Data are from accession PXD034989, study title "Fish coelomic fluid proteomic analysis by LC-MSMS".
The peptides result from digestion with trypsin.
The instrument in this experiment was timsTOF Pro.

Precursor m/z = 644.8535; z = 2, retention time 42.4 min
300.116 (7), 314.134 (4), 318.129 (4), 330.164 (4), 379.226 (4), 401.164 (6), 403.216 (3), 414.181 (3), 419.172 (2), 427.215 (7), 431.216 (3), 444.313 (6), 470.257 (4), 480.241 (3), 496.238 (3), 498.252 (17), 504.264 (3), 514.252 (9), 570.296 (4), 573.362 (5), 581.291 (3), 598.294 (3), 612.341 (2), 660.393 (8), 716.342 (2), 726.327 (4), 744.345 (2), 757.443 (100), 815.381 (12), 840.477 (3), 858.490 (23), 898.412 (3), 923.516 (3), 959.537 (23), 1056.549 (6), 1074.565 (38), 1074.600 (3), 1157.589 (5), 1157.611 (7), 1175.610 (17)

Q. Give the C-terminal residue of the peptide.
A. Lysine (K).

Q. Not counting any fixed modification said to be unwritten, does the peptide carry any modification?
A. No reportable modification.

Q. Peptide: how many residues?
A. 12 residues long.

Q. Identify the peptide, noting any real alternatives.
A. ITDTTPSELAIK (0.99)

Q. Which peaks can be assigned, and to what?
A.
mz,ion
757.443,y7
1074.565,y10
858.490,y8
959.537,y9
498.252,int PSELA
1175.610,y11
514.252,b5-H2O
660.393,y6
300.116,int TDT-H2O
427.215,int PSEL
1157.611,y11-H2O
444.313,y4
1056.549,y10-H2O
573.362,y5
314.134,int PSE
318.129,int TDT
330.164,b3
379.226,y7 2+
431.216,b4
840.477,y8-H2O
403.216,a4
716.342,b7

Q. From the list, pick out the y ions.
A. y4, y5, y6, y7, y8, y9, y10 and y11.

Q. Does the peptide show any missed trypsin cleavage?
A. Zero missed sites.

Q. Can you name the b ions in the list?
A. b3, b4 and b7.

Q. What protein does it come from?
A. Fructose-bisphosphate aldolase (A0A8C7UW62, Oncorhynchus mykiss), residues 197 to 208; number of other genes with the same peptide: 6.